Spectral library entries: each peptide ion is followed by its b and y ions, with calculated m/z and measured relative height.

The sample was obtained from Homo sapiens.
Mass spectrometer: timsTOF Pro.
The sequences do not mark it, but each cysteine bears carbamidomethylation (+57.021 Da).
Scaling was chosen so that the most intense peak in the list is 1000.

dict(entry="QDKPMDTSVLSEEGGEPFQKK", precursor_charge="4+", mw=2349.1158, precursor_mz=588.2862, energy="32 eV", mz=[324.197, 358.158, 372.188, 403.266, 417.229, 445.740, 452.197, 501.732, 510.261, 550.335, 558.274, 574.783, 618.299, 647.388, 674.841, 715.308, 724.375, 759.343, 767.891, 776.430, 818.415, 833.452, 890.473, 903.388, 1002.456, 1019.516, 1148.558, 1235.590], intensity=[858, 303, 626, 955, 942, 445, 671, 562, 594, 490, 813, 568, 755, 858, 1000, 749, 555, 594, 587, 155, 516, 503, 587, 529, 348, 368, 387, 245], assignment=["y5^2", "b6^2", "b3", "y3", "y7^2", "y8^2", "b8^2", "b9^2", "y9^2", "y4", "b10^2", "y10^2", "y11^2", "y5", "y12^2", "b6", "y13^2", "b14^2", "y14^2", "y6", "y15^2", "y7", "y8", "b8", "b9", "y9", "y10", "y11"])

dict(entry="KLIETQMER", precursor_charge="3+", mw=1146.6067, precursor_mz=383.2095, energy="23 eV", mz=[304.162, 355.270, 435.202, 484.313, 563.261, 585.361, 664.308, 713.419, 793.351], intensity=[426, 370, 1000, 451, 281, 353, 153, 272, 162], assignment=["y2", "b3", "y3", "b4", "y4", "b5", "y5", "b6", "y6"])

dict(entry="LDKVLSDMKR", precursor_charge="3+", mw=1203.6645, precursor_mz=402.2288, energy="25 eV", mz=[303.214, 434.254, 488.784, 549.281, 636.313, 656.398, 749.397, 848.466], intensity=[1000, 735, 923, 573, 573, 718, 436, 607], assignment=["y2", "y3", "y8^2", "y4", "y5", "b6", "y6", "y7"])

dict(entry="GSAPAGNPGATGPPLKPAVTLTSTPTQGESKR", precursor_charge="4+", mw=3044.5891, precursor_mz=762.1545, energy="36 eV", mz=[303.214, 390.246, 403.212, 451.738, 502.262, 545.778, 555.252, 576.310, 703.368, 704.369, 805.416, 871.465, 902.469, 957.536, 1003.517, 1035.485, 1083.100, 1090.549], intensity=[564, 1000, 752, 842, 733, 752, 624, 713, 901, 624, 456, 713, 446, 664, 634, 535, 317, 287], assignment=["y2", "y3", "y7^2", "y8^2", "y9^2", "y10^2", "b7", "y5", "y13^2", "y6", "y7", "b20^2", "y8", "y18^2", "y9", "b13", "y21^2", "y10"])

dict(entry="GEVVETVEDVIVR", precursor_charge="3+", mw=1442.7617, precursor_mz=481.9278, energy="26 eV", mz=[286.140, 385.208, 387.271, 486.340, 601.367, 615.298, 714.367, 730.409, 829.478, 843.409, 930.525, 1059.568], intensity=[747, 361, 917, 1000, 893, 335, 234, 468, 437, 234, 329, 266], assignment=["b3", "b4", "y3", "y4", "y5", "b6", "b7", "y6", "y7", "b8", "y8", "y9"])

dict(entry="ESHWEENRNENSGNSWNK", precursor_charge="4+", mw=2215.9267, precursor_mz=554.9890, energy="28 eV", mz=[354.141, 447.235, 534.267, 534.728, 648.310, 656.271, 669.263, 705.331, 713.293, 842.341], intensity=[561, 577, 330, 401, 352, 346, 291, 308, 1000, 401], assignment=["b3", "y3", "y4", "b8^2", "y5", "b10^2", "b5", "y6", "b11^2", "b14^2"])

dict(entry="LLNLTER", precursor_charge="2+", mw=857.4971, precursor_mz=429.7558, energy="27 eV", mz=[341.218, 405.209, 518.293, 632.336, 745.420], intensity=[325, 415, 354, 1000, 443], assignment=["b3", "y3", "y4", "y5", "y6"])

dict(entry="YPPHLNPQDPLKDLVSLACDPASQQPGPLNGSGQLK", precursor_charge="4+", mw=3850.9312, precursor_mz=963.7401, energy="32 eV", mz=[445.277, 531.754, 534.296, 589.330, 598.325, 662.354, 703.373, 789.915, 847.429, 864.459, 907.975, 913.510, 962.963, 964.517, 970.532, 1000.036, 1067.584, 1080.051, 1159.553, 1329.155], intensity=[218, 442, 609, 417, 654, 769, 423, 590, 461, 647, 500, 603, 147, 77, 789, 404, 1000, 487, 603, 321], assignment=["y4", "b9^2", "y11^2", "y6", "y12^2", "y13^2", "y7", "y16^2", "y17^2", "b15^2", "b16^2", "y9", "y19^2", "b17^2", "y10", "b18^2", "y11", "b19^2", "b10", "b24^2"])